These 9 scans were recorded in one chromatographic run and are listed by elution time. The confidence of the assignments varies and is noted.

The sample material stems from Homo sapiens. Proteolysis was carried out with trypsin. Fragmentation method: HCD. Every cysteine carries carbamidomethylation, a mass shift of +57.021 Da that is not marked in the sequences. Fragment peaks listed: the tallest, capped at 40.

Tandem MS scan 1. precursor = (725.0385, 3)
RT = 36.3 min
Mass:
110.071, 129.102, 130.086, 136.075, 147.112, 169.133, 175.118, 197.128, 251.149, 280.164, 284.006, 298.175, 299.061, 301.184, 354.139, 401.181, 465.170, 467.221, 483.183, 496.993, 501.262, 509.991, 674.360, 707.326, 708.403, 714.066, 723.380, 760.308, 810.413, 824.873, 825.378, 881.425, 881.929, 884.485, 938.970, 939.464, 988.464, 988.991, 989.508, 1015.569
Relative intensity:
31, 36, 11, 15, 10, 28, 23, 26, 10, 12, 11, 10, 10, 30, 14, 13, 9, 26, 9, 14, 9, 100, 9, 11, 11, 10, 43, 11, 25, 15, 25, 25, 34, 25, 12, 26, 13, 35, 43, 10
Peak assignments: 175.118 y1 | 280.164 y5(2+) | 810.413 y7 | 939.464 y8 | 824.873 y14(2+) | 881.425 y15(2+) | 197.128 b2 | 298.175 b3 | 169.133 a2 | 110.071 imm. H | 825.378 y14(2+) iso1 | 881.929 y15(2+) iso1
Candidates:
1. PVTLLTEQDHVEHNLAAER with an M+1 precursor	90%
From protein: Acetyl-coenzyme A thioesterase (ACOT12, Q8WYK0)

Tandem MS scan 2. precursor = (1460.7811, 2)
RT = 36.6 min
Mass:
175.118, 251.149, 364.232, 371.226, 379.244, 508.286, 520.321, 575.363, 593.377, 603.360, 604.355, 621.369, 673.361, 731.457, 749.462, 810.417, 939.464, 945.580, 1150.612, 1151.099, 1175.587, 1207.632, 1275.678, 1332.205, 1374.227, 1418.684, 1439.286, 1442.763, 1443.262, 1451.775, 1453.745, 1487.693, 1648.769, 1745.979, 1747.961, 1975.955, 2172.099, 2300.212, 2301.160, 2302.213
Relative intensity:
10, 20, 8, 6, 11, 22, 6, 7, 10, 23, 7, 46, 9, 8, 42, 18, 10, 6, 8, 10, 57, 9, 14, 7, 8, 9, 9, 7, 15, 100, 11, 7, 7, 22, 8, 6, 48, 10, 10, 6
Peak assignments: 175.118 y1 | 673.361 y6 | 810.417 y7 | 939.464 y8 | 1175.587 y10 | 1418.684 y12 | 1648.769 y14 | 1975.955 y17 | 2172.099 y19 | 2300.212 y20 | 1150.612 y20(2+) | 1275.678 y22(2+) | 1332.205 y23(2+) | 371.226 b3 | 508.286 b4 | 621.369 b5 | 749.462 b6 | 945.580 b8 | 1745.979 b15 | 603.360 b5-18 | 604.355 b5-17 | 731.457 b6-18 | 593.377 a5 | 1451.775 p-18(2+) | 251.149 internal IH | 364.232 internal IHL | 379.244 internal KIH
Candidates:
1. EKIHLKPVTLLTEQDHVEHNLAAER	99%
From protein: Acetyl-coenzyme A thioesterase (ACOT12, Q8WYK0)

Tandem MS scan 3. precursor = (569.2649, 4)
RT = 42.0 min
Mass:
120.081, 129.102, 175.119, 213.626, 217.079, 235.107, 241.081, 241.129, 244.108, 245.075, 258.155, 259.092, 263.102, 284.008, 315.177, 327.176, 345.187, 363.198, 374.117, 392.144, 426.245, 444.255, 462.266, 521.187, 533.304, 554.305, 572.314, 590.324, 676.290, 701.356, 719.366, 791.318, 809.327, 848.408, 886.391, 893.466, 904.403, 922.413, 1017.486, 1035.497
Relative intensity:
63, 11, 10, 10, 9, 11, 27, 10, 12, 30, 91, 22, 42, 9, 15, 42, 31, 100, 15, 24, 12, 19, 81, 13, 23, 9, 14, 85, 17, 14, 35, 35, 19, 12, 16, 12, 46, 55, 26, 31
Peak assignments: 175.119 y1 | 363.198 y3 | 462.266 y4 | 533.304 y5 | 590.324 y6 | 719.366 y7 | 848.408 y8 | 217.079 b2 | 809.327 b7 | 922.413 b8 | 1035.497 b9 | 258.155 y2-18 | 345.187 y3-18 | 444.255 y4-18 | 572.314 y6-18 | 701.356 y7-18 | 676.290 b6-18 | 791.318 b7-18 | 904.403 b8-18 | 1017.486 b9-18 | 235.107 internal FD-28 | 241.081 internal EE-18 | 245.075 internal DE | 259.092 internal EE | 263.102 internal FD | 374.117 internal DEE | 392.144 internal FDE | 521.187 internal FDEE | 120.081 imm. F
Candidates:
1. ESSKFDDLIFDEEEGAVSTR	99%
From protein: Acetyl-coenzyme A thioesterase (ACOT12, Q8WYK0)

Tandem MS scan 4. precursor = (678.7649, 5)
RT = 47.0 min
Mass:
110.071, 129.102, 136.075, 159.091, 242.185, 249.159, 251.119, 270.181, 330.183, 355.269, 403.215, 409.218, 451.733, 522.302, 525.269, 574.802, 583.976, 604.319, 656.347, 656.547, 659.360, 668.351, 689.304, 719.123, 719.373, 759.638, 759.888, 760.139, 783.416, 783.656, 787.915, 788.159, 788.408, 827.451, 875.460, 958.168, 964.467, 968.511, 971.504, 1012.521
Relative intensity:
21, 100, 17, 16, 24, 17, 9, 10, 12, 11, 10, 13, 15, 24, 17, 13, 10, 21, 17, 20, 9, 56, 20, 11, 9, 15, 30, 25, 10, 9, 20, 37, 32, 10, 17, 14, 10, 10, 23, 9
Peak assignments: 409.218 y3 | 522.302 y4 | 659.360 y5 | 330.183 y5(2+) | 827.451 y7 | 971.504 y9 | 604.319 y11(2+) | 403.215 y11(3+) | 875.460 y15(2+) | 583.976 y15(3+) | 968.511 y17(2+) | 958.168 y25(3+) | 1012.521 y26(3+) | 242.185 b2 | 355.269 b3 | 110.071 imm. H | 136.075 imm. Y | 159.091 imm. W
Candidates:
1. IKIYTLEEHDVLSVWVEKHVGSPAHLAYR	90%
From protein: Acetyl-coenzyme A thioesterase (ACOT12, Q8WYK0)

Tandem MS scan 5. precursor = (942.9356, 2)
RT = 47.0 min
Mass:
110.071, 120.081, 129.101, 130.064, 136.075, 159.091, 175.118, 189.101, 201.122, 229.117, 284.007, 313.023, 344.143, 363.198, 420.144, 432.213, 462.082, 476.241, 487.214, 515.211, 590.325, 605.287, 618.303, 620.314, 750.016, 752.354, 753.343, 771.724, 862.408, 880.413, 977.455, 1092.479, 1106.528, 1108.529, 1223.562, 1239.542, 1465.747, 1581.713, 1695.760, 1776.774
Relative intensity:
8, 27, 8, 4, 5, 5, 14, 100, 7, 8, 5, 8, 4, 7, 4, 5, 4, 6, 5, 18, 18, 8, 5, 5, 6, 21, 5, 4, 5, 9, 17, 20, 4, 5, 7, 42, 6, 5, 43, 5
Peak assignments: 175.118 y1 | 363.198 y3 | 590.325 y6 | 977.455 y9 | 1092.479 y10 | 1239.542 y11 | 1695.760 y15 | 420.144 b3 | 515.211 b4-18 | 201.122 internal DL-28 | 229.117 internal DL | 344.143 internal DDL | 120.081 imm. F
Candidates:
1. (+42.01)-FDDLIFDEEEGAVSTR	90%
From protein: Acetyl-coenzyme A thioesterase (ACOT12, Q8WYK0)

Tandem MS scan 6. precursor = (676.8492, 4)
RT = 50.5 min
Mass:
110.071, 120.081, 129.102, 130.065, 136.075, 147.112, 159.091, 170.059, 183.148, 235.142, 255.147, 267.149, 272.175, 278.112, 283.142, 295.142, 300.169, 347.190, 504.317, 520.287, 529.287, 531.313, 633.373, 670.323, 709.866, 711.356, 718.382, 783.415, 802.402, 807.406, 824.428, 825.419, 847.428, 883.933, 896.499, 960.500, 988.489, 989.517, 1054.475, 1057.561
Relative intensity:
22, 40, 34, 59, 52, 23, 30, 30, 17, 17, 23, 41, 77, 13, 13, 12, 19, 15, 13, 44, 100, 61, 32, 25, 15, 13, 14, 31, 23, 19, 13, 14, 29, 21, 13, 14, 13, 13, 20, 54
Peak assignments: 272.175 y2 | 520.287 y4 | 633.373 y5 | 709.866 y12(2+) | 802.402 y14(2+) | 883.933 y15(2+) | 283.142 b5(2+) | 825.419 b7 | 255.147 y2-17 | 807.406 b7-18 | 110.071 imm. H | 120.081 imm. F | 136.075 imm. Y
Candidates:
1. (+42.01)-HINSAFLIYNAADDKENLITFPR	90%
From protein: Acetyl-coenzyme A thioesterase (ACOT12, Q8WYK0)

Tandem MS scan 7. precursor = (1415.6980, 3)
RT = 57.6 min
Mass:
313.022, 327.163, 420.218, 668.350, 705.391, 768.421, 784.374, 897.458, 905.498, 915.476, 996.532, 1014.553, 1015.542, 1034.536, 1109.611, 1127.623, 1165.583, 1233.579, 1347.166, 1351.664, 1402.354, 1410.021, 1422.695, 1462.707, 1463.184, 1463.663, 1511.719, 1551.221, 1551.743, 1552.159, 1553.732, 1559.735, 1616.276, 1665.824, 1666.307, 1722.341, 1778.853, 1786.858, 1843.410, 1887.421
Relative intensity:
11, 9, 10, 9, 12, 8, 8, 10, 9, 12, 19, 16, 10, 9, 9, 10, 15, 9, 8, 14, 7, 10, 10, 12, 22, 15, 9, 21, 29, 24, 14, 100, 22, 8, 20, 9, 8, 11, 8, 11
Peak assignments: 420.218 y4 | 705.391 y7 | 905.498 y9 | 1034.536 y10 | 1165.583 y11 | 1351.664 y12 | 1422.695 y13 | 1553.732 y14 | 1559.735 y29(2+) | 1616.276 y30(2+) | 1665.824 y31(2+) | 1722.341 y32(2+) | 1786.858 y33(2+) | 1843.410 y34(2+) | 915.476 b9 | 1014.553 b10 | 1127.623 b11 | 1551.221 y29-17(2+) | 327.163 b4-18 | 784.374 b8-18 | 897.458 b9-18 | 996.532 b10-18 | 1109.611 b11-18 | 1410.021 p-17(3+)
Candidates:
1. GTSVQSIELVLPPHANHHGNTFGGQIMAWMETVATISASR	90%
From protein: Acetyl-coenzyme A thioesterase (ACOT12, Q8WYK0)

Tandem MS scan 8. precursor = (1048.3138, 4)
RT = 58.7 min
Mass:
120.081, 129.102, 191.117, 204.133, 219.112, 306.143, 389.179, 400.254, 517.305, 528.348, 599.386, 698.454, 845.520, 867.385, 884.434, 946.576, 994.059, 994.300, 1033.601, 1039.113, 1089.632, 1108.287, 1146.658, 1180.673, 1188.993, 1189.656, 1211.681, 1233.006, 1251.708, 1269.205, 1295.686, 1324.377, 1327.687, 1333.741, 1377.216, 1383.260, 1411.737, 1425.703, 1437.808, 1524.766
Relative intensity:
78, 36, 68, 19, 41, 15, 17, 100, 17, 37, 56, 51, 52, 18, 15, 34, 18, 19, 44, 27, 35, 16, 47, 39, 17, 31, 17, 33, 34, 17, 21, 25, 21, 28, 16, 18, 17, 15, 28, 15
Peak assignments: 204.133 y2 | 400.254 y4 | 528.348 y5 | 599.386 y6 | 698.454 y7 | 845.520 y8 | 946.576 y9 | 1033.601 y10 | 517.305 y10(2+) | 1180.673 y11 | 1251.708 y12 | 1437.808 y14 | 1039.113 y20(2+) | 1089.632 y21(2+) | 1211.681 y23(2+) | 1269.205 y24(2+) | 1108.287 y31(3+) | 1188.993 y33(3+) | 1324.377 y37(3+) | 219.112 b2 | 306.143 b3 | 867.385 b8 | 1425.703 b13 | 1524.766 b14 | 884.434 b16(2+) | 129.102 y1-18 | 1333.741 y13-17 | 389.179 b4-18 | 191.117 a2 | 120.081 imm. F
Candidates:
1. AFSTSMEISIKVMVQDMLTGIEKLVSVAFSTFVAKPVGK with an M+1 precursor	90%
From protein: Acetyl-coenzyme A thioesterase (ACOT12, Q8WYK0)

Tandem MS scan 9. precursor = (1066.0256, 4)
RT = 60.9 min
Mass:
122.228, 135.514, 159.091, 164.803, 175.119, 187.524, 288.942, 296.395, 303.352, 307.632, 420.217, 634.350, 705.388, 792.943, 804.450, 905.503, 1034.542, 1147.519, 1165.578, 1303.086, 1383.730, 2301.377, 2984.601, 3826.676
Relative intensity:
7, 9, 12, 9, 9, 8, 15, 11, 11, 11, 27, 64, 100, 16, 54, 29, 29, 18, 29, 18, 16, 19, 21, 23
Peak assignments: 175.119 y1 | 420.217 y4 | 634.350 y6 | 705.388 y7 | 804.450 y8 | 905.503 y9 | 1034.542 y10 | 1165.578 y11 | 159.091 imm. W
Candidates:
1. GTSVQSIELVLPPHANHHGNTFGGQIM(+15.99)AWMETVATISASR	60%